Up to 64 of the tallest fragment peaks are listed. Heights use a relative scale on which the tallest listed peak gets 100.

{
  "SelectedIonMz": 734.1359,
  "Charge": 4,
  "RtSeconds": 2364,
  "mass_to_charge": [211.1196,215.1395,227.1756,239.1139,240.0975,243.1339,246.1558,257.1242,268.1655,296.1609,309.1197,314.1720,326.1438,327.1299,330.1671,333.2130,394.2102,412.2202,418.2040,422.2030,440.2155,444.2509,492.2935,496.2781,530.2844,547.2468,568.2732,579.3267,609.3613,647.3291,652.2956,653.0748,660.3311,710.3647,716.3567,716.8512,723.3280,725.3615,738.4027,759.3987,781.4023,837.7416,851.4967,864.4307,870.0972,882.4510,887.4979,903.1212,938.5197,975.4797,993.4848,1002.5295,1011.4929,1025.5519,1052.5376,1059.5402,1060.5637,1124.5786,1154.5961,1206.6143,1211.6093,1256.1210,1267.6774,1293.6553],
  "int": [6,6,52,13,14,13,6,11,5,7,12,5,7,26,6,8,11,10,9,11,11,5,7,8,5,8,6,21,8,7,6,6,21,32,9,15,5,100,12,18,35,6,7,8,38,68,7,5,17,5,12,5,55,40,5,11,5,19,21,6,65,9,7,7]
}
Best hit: ILVPSTGYPRPTATWSFGDKVLEAGDR (90%)
Formula: C133H205N35O40; Error: +2.1 ppm; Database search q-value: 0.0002; Observed mass: 2932.514 Da; Order not fixed by the main ion series: S5-W15, A24-R27
Annotated peaks: 227.1756 b2; 870.0972 y24^3; 660.3311 y6; 759.3987 y7; 1059.5402 y10; 418.2040 y4; 1256.1210 y23^2; 547.2468 y5; 887.4979 y8; 1293.6553 y12; 647.3291 y12^2; 296.1609 int LEA-H2O; 1206.6143 y11; 837.7416 y23^3; 444.2509 y8^2; 1002.5295 y9; 314.1720 int LEA; 903.1212 y25^3
Likely interfering peptide: QQSLETAMSFVAR, 2+, precursor 734.37. Ions: 246.1558 y2; 257.1242 b2; 492.2935 y4; 579.3267 y5; 710.3647 y6; 781.4023 y7; 882.4510 y8; 1011.4929 y9; 1124.5786 y10; 1211.6093 y11

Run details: The specimen is from Sus scrofa domesticus. Experimental condition: material: decellularized heart extracellular matrix hydrogel. Enzyme: trypsin. Recorded with HCD fragmentation (instrument: Q Exactive HF).